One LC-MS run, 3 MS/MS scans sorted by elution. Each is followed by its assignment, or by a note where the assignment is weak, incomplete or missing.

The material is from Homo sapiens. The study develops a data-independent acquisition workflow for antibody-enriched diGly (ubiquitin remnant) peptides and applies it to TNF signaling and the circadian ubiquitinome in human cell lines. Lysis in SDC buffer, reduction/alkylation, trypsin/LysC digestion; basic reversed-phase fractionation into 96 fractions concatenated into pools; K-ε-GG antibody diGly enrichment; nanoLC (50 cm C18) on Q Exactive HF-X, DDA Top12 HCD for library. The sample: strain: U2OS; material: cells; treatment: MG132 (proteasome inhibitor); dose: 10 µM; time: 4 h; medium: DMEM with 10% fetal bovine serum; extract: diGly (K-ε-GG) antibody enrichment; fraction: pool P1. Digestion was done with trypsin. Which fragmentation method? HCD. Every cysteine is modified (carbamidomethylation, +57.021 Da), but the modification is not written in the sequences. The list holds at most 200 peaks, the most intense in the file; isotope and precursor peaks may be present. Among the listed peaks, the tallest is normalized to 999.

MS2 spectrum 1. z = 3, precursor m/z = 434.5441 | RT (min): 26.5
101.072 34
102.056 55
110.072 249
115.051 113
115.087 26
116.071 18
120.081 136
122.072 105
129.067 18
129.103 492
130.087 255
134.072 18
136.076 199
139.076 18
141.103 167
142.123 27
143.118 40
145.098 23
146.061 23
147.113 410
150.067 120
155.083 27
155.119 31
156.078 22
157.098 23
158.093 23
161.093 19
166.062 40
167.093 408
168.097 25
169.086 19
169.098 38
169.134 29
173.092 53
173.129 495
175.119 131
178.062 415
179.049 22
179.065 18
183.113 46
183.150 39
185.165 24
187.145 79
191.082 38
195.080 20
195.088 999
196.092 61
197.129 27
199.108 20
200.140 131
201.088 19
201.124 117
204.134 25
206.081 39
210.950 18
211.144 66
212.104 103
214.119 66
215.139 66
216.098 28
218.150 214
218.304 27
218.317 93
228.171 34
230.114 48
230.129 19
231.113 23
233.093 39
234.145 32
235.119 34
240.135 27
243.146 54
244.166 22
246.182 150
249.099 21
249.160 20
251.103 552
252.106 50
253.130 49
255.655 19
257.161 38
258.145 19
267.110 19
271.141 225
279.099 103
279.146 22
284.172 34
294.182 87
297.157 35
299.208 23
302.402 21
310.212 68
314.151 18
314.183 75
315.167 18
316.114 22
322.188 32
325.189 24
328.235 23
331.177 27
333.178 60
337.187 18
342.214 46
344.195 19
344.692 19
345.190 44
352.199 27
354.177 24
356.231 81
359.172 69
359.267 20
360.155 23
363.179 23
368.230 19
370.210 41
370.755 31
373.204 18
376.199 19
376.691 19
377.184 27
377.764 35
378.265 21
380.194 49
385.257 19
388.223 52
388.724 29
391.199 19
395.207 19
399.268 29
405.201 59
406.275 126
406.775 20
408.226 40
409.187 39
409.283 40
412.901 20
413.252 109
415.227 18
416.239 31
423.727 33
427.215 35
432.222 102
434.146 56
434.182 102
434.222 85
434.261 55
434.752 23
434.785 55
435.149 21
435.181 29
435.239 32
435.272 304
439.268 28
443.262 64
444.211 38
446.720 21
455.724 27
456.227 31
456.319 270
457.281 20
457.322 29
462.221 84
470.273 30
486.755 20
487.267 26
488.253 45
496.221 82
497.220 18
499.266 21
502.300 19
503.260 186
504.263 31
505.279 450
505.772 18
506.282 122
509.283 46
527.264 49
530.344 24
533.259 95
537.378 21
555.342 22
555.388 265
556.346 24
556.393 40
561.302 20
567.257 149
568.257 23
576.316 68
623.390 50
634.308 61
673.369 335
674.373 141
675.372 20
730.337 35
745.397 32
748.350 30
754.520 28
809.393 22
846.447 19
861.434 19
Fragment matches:
* 175.119 = y1
* 409.187 = y3
* 496.221 = y4
* 567.257 = y5
* 809.393 = y6
* 405.201 = y6++
* 455.724 = y7++
* 279.099 = b2
* 158.093 = y1-NH3
* 345.190 = y3-CH4SO
* 432.222 = y4-CH4SO
* 745.397 = y6-CH4SO
* 373.204 = y6-CH4SO++
* 846.447 = y7-CH4SO
* 423.727 = y7-CH4SO++
* 446.720 = y7-H2O++
* 503.260 = y8-H2O++
* 251.103 = a2
* 136.076 = immonium Y
* 252.106 = a2 iso1
* 456.227 = y7++ iso1
* 497.220 = y4 iso1
* 568.257 = y5 iso1
Call: DYITK(gg)ASSM(ox)R
Probability correct: 50%
Other contenders: none of these (50%)

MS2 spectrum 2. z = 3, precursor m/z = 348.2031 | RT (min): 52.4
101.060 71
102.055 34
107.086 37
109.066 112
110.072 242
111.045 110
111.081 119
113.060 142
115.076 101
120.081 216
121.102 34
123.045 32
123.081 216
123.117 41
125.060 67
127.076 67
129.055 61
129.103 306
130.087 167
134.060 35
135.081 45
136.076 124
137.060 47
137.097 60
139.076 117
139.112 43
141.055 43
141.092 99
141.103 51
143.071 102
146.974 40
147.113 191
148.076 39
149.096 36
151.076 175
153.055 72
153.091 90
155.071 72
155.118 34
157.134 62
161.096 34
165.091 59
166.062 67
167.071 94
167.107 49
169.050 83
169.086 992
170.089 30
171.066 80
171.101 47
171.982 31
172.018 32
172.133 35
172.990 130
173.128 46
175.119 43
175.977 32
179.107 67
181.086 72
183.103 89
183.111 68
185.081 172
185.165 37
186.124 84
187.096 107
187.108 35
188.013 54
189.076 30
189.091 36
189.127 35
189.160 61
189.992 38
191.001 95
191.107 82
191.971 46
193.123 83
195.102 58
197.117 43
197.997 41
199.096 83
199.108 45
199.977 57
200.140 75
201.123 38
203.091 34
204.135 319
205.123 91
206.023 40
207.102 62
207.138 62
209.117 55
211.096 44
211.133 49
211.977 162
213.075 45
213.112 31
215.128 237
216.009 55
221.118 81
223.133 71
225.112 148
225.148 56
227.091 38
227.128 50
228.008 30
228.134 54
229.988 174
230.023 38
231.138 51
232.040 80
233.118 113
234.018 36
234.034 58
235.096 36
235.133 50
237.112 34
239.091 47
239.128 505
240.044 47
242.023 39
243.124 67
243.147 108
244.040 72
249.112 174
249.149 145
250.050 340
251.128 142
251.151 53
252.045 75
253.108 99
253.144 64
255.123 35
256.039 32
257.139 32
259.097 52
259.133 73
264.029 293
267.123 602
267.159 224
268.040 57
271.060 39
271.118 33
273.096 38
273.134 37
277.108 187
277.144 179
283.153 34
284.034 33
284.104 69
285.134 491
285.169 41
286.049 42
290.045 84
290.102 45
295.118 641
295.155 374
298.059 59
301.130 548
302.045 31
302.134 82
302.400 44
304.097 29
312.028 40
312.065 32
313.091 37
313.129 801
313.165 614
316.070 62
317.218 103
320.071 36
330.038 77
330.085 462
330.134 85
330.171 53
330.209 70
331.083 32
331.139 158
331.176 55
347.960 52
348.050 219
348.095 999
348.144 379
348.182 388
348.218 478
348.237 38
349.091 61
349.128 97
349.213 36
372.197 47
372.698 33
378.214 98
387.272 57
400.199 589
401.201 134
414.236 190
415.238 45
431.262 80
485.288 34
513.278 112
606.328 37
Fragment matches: none made
Call: no peptide assigned

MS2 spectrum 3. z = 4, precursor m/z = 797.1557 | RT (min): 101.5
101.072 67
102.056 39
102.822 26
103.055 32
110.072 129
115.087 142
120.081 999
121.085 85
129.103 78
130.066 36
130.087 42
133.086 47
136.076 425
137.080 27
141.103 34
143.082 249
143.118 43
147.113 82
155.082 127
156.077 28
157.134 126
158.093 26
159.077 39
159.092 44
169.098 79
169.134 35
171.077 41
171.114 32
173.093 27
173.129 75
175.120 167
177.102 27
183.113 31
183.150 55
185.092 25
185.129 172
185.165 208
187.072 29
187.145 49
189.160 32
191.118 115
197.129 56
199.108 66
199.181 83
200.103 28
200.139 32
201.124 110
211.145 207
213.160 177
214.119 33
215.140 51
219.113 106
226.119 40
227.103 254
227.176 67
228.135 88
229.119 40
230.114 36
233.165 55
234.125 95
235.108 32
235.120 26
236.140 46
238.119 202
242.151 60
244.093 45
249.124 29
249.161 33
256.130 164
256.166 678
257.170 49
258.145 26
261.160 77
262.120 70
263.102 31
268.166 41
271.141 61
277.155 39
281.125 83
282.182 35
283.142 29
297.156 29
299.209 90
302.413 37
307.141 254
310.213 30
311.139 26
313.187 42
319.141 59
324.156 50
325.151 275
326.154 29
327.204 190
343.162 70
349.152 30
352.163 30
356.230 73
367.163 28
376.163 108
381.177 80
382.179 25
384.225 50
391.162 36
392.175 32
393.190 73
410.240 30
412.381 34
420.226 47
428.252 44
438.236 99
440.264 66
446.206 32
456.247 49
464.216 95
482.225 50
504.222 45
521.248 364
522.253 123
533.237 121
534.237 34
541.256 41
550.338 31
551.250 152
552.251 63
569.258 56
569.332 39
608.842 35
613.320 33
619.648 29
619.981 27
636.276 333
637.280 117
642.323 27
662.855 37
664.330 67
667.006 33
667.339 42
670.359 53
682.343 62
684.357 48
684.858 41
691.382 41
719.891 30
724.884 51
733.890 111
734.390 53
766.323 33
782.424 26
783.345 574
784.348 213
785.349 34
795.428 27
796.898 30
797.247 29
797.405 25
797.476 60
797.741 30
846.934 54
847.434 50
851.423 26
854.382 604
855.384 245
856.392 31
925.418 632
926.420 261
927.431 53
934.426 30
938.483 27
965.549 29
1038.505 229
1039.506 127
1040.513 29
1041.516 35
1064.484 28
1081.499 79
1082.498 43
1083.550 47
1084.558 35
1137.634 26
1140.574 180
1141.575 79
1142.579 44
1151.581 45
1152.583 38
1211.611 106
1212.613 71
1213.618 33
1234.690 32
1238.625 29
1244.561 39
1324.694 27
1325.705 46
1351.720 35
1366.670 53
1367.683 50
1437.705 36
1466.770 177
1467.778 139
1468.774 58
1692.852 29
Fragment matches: none made
Call: unidentified